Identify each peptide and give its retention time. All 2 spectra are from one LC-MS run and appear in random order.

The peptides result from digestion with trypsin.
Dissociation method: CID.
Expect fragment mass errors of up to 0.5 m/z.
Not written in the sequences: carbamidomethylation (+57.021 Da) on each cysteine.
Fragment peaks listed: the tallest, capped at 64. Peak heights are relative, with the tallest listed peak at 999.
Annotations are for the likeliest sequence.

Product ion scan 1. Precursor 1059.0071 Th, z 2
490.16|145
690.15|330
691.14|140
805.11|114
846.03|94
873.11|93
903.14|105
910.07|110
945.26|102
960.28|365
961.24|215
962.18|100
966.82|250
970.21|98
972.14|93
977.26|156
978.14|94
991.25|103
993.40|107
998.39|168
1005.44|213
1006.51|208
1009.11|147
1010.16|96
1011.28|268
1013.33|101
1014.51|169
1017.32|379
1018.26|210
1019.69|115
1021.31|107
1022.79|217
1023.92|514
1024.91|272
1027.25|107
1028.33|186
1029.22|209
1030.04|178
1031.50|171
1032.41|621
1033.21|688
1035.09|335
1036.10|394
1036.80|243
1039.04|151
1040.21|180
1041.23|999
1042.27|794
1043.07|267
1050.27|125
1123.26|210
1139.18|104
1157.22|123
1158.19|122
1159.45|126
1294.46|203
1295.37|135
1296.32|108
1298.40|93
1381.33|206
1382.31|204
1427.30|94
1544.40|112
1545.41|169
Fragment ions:
m/z 490.16: y_4
m/z 690.15: y_6
m/z 960.28: y_10
m/z 1123.26: y_11
m/z 1294.46: y_13
m/z 1544.40: y_15
m/z 966.82: y_19 2+
m/z 1157.22: b_11
m/z 1427.30: b_15
m/z 805.11: b_8-H2O
m/z 977.26: b_10-NH3
m/z 1139.18: b_11-H2O
m/z 691.14: y_6 isotope
m/z 961.24: y_10 isotope
m/z 978.14: b_10-NH3 isotope
m/z 1295.37: y_13 isotope
Top candidate: LADGSEYSGNYGGGVTVETLK, probability 99%
RT (min): 50.3

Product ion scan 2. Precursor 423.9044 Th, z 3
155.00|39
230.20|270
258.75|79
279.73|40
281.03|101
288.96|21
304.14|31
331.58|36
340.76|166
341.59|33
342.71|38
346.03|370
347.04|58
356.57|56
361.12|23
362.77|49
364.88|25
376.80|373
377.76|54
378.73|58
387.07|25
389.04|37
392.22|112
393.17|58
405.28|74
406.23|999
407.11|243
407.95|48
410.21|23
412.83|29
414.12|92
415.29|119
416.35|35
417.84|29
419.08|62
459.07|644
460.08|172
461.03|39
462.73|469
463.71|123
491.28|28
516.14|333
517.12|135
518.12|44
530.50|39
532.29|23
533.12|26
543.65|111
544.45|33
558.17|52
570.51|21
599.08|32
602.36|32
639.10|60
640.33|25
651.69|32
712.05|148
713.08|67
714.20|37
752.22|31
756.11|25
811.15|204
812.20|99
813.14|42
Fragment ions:
m/z 288.96: y_2
m/z 346.03: y_3
m/z 459.07: y_4
m/z 230.20: y_4 2+
m/z 558.17: y_5
m/z 599.08: b_5
m/z 712.05: b_6
m/z 811.15: b_7
m/z 406.23: b_7 2+
m/z 462.73: b_8 2+
m/z 460.08: y_4 isotope
m/z 713.08: b_6 isotope
m/z 812.20: b_7 isotope
Top candidate: IPLDCLVIGNR, probability 99%
RT (min): 58.0